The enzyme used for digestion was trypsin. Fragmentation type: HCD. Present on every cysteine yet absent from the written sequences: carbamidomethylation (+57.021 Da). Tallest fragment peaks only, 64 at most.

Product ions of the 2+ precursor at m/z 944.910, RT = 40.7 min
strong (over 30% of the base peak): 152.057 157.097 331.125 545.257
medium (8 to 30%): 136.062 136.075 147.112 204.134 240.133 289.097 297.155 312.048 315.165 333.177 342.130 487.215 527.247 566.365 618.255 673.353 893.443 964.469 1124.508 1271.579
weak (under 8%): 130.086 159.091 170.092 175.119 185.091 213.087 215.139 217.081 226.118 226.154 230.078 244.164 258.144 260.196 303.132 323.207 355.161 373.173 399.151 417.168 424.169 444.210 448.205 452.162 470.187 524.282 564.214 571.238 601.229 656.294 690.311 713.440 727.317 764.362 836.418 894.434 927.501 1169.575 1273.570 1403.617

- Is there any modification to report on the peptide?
  Reportable modification: yes; carbamylation on the N-terminus.

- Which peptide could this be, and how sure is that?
  (+43.01)-ITDNMFCAGYKPDEGK - 99%

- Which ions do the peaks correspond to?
  130.086 y1-17, 136.075 immonium Y, 147.112 y1, 157.097 b1, 185.091 PD-28 internal, 204.134 y2, 213.087 PD internal, 217.081 TD internal, 226.154 KP internal, 230.078 DN internal, 240.133 b2-18, 258.144 b2, 289.097 CAG internal, 315.165 y3-18, 331.125 TDN internal, 333.177 y3, 342.130 PDE internal, 355.161 b3-18, 373.173 b3, 399.151 PDEG internal, 448.205 y4, 452.162 CAGY internal, 470.187 b4-17, 487.215 b4, 527.247 y5-18, 545.257 y5, 601.229 b5-17, 618.255 b5, 673.353 y6, 836.418 y7, 893.443 y8, 964.469 y9, 1124.508 y10, 1271.579 y11

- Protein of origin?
  Prothrombin (F2, P00734), residues 544 to 559.

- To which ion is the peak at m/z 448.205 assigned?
  The signal at m/z 448.205 corresponds to y4, namely the last 4 residues (DEGK), charge 1+.

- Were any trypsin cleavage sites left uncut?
  No site was missed.

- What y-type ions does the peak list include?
  y1, y2, y3, y4, y5, y6, y7, y8, y9, y10 and y11.